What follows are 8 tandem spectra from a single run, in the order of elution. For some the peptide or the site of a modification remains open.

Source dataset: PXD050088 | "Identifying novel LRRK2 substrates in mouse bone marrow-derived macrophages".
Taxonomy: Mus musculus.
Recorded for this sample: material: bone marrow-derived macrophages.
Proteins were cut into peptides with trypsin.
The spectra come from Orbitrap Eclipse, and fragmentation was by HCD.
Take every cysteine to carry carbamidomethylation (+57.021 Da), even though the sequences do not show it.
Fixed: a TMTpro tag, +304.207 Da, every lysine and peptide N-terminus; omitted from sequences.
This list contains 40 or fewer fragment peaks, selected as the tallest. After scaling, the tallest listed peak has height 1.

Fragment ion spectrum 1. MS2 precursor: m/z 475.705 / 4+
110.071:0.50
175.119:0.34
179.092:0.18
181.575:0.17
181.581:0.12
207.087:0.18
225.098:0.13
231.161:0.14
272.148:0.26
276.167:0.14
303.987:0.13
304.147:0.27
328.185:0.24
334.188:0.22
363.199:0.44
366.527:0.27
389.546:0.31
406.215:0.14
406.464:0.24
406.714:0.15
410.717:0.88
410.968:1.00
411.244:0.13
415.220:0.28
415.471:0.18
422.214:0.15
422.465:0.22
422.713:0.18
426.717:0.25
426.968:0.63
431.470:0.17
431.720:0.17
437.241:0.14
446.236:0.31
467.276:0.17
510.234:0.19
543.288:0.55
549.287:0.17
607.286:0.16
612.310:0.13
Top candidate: RHSHS[+79.9663]HS[+79.9663]PM[+15.9949]STR
How sure: low, 55%
Other candidates: RHS[+79.9663]HSHS[+79.9663]PM[+15.9949]STR, very low, 30%; RHS[+79.9663]HS[+79.9663]HSPM[+15.9949]STR, very low, 10%
Source protein: Transformer-2 protein homolog beta (Tra2b, P62996)
Residues: 93-104
Species: Mus musculus
Annotation, assuming the first: immonium H (110.071); y1 (175.119); b1²⁺ (231.161); y5-CH4SO²⁺ (272.148); y2 (276.167); y5²⁺ (304.147); y3 (363.199); y4-CH4SO (446.236); y4 (510.234); y5-CH4SO (543.288); y5 (607.286)

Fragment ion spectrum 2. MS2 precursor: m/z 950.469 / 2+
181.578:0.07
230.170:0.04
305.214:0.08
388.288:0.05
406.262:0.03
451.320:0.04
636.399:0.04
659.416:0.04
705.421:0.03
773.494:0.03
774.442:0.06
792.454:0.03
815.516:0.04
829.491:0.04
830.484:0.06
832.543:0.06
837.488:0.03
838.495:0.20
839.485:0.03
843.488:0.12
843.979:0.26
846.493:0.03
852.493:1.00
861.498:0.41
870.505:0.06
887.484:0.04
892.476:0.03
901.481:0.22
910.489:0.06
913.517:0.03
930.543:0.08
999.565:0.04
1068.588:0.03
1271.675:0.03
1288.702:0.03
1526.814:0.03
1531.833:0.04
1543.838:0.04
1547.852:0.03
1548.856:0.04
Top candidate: TPRRDS[+79.9663]S[+79.9663]GGAK
How sure: high, 99%
Other candidates: none close
Calculated mass: 1898.9262 Da
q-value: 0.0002
Source protein: 5'-AMP-activated protein kinase subunit beta-1 (Prkab1, Q9R078)
Residues: 19-29
Species: Mus musculus
Annotation: cleaved tag (305.214); b1 (406.262); y1 (451.320); y4 (636.399); b3 (659.416); y5-H3PO4 (705.421); b4 (815.516); precursor-H3PO4²⁺ (901.481); b5-NH3 (913.517); b5 (930.543); b6-H3PO4 (999.565)

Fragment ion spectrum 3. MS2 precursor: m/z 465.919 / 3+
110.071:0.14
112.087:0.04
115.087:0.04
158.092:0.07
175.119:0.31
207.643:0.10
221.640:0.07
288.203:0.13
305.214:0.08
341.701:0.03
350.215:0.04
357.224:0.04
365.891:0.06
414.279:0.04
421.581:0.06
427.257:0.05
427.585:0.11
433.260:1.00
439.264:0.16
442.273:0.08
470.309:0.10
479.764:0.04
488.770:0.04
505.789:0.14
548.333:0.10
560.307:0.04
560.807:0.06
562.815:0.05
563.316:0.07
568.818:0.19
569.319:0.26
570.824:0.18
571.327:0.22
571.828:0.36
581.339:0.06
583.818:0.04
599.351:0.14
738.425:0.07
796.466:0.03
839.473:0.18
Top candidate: HTRELS[+79.9663]LR
How sure: high, 99%
Other candidates: none close
Calculated mass: 1394.7356 Da
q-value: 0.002
Source protein: DNA (cytosine-5)-methyltransferase 1 (Dnmt1, P13864)
Residues: 244-251
Species: Mus musculus
Annotation: immonium H (110.071); immonium R-NH3 (112.087); y1-NH3 (158.092); y1 (175.119); b1²⁺ (221.640); y2 (288.203); cleaved tag (305.214); b3-NH3²⁺ (341.701); b3²⁺ (350.215); y3-H3PO4 (357.224); a1 (414.279); precursor-H3PO4³⁺ (433.260); b1 (442.273); y4-H3PO4 (470.309); b6-H3PO4²⁺ (505.789); y5-H3PO4 (599.351)

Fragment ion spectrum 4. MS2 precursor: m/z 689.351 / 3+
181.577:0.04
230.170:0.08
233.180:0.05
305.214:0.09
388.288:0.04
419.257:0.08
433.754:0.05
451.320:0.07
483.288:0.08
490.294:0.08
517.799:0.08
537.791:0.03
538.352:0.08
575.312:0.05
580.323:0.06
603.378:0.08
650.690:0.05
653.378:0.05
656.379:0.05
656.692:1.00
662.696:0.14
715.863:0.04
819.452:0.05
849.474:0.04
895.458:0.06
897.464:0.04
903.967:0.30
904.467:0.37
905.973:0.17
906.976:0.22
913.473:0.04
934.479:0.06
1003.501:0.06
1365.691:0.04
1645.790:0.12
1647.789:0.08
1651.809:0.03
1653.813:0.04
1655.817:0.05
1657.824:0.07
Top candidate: NALSEDS[+79.9663]VGRDSK
How sure: high, 99%
Other candidates: none close
Calculated mass: 2065.0338 Da
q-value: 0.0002
Source protein: C5a anaphylatoxin chemotactic receptor 1 (C5ar1, P30993)
Residues: 322-334
Species: Mus musculus
Annotation: cleaved tag (305.214); b1 (419.257); y5²⁺ (433.754); y1 (451.320); y6²⁺ (483.288); b2 (490.294); y7-H3PO4²⁺ (517.799); y2 (538.352); y8-H3PO4²⁺ (575.312); b3 (603.378); y3 (653.378); precursor-H3PO4³⁺ (656.692); b11-H3PO4²⁺ (715.863); b5 (819.452); y5-NH3 (849.474); b6 (934.479); b7-H3PO4 (1003.501); y10-H3PO4 (1365.691); y12 (1647.789)

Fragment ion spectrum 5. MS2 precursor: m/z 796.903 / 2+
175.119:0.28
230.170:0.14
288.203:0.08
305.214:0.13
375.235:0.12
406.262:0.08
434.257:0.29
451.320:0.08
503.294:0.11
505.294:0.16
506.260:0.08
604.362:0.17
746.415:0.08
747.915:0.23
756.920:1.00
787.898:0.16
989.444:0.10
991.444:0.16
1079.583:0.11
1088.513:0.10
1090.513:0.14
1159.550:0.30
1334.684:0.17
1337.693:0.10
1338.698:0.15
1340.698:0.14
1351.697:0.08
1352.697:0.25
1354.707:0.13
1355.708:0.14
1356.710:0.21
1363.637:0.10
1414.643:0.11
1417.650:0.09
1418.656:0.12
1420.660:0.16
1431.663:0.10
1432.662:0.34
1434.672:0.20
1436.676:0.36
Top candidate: EAVY[+79.9663]SGVQSLR
How sure: high, 99%
Other candidates: none close
Calculated mass: 1591.7932 Da
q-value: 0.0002
Source protein: Zinc finger CCCH-type antiviral protein 1 (Zc3hav1, Q3UPF5)
Residues: 505-515
Species: Mus musculus
Annotation: y1 (175.119); y2 (288.203); cleaved tag (305.214); y3 (375.235); a1 (406.262); b1 (434.257); y4 (503.294); b2 (505.294); b3 (604.362); y7 (746.415); precursor-H3PO4²⁺ (747.915); precursor-H2O²⁺ (787.898); y8 (989.444); b6 (991.444); y9 (1088.513); b7 (1090.513); y10 (1159.550)

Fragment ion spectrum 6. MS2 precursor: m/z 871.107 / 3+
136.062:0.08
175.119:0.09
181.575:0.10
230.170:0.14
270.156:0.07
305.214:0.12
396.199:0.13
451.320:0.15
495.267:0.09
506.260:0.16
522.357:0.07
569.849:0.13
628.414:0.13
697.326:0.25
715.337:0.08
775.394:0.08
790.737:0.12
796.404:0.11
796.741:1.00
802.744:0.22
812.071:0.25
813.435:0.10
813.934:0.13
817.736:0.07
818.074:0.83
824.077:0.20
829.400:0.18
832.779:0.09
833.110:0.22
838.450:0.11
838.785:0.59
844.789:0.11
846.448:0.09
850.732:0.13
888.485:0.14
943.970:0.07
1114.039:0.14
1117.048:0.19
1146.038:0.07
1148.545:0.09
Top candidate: GSRPADERQSAS[+79.9663]ELDLVLQR
How sure: very low, 35%
Other candidates: GSRPADERQS[+79.9663]ASELDLVLQR, very low, 20%
Annotation, assuming the first: y1 (175.119); cleaved tag (305.214); y5 (628.414); y14-H3PO4²⁺ (813.435); y14-H3PO4²⁺ 13C (813.934); b13-H3PO4²⁺ (829.400); precursor-H3PO4³⁺ (838.450); b6 (888.485); y19-NH3²⁺ (1117.048)

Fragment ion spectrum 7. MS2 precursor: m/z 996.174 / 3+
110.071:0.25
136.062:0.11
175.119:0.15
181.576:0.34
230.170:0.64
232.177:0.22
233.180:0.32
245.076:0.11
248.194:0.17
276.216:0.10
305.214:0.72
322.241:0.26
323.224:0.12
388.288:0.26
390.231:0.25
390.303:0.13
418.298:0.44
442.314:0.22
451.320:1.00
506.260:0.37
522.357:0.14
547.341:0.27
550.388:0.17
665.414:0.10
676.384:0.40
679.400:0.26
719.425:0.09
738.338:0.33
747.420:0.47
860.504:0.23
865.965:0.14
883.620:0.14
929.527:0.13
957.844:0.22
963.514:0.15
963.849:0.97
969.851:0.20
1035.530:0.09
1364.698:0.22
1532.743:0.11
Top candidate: LEEALS[+79.9663]TEGAEDTGNSDKK
How sure: medium, 80%
Other candidates: LEEALST[+79.9663]EGAEDTGNSDKK, very low, 15%
Source protein: Protein phosphatase 1G (Ppm1g, Q61074)
Residues: 519-537
Species: Mus musculus
Annotation, assuming the first: cleaved tag (305.214); a1 (390.303); b1 (418.298); y2²⁺ (442.314); y1 (451.320); b2 (547.341); b3 (676.384); y7²⁺ (679.400); a4 (719.425); b4 (747.420); b5 (860.504); y2 (883.620); b6-H3PO4 (929.527); precursor-H3PO4³⁺ (963.514)

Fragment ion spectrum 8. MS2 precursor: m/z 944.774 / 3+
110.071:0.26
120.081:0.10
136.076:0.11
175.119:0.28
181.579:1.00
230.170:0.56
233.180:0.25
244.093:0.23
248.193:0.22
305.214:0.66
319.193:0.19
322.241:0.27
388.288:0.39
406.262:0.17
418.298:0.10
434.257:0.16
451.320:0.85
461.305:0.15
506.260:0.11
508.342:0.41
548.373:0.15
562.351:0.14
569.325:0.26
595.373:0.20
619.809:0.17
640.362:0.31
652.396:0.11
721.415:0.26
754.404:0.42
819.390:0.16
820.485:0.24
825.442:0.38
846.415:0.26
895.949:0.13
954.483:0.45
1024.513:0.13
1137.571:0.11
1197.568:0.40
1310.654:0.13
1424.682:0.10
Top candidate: TYANAEQDLASEDDSVS[+79.9663]GSGK
How sure: high, 99%
Other candidates: none close
Calculated mass: 2831.2995 Da
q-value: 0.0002
Source protein: Multidrug resistance-associated protein 1 (Abcc1, O35379)
Residues: 868-888
Species: Mus musculus
Annotation: immonium Y (136.076); int. QD (244.093); cleaved tag (305.214); b1 (406.262); y1 (451.320); y2 (508.342); b2 (569.325); y3 (595.373); b3 (640.362); y4 (652.396); y5-H3PO4 (721.415); b4 (754.404); y5 (819.390); y6-H3PO4 (820.485); b5 (825.442); b6 (954.483); y9-H3PO4 (1137.571); b8 (1197.568); b9 (1310.654); y12-H3PO4 (1424.682)